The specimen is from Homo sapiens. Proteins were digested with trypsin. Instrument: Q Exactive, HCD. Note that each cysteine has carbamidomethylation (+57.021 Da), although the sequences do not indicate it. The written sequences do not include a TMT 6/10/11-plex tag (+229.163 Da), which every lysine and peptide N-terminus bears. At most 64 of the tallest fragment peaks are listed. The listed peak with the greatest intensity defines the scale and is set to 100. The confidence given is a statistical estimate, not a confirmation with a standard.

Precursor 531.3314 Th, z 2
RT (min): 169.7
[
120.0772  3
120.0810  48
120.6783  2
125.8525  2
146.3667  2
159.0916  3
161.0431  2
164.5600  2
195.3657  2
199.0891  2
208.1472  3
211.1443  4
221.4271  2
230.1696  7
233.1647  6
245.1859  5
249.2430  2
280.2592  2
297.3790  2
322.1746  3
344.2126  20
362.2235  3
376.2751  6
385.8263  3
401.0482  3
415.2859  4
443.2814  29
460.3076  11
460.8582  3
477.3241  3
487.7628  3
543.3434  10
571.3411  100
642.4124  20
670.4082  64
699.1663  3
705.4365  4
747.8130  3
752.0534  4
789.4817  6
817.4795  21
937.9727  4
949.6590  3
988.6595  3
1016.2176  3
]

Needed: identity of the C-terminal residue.
L/I, that is, leucine or isoleucine.

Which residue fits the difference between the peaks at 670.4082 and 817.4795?
Difference 147.0713, in line with phenylalanine (F) (residue mass 147.0684).

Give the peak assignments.
571.3411 → b3
670.4082 → b4
120.0810 → immonium F
443.2814 → b2
817.4795 → b5
642.4124 → a4
344.2126 → b1
543.3434 → a3
230.1696 → intact tag
789.4817 → a5
245.1859 → y2
415.2859 → a2

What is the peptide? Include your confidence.
NVQVFLI
Estimated probability: 0.85
Other candidates: none

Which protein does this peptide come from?
Phosphoserine phosphatase (PSPH, P78330), residues 102 to 108; number of other genes with the same peptide: 1.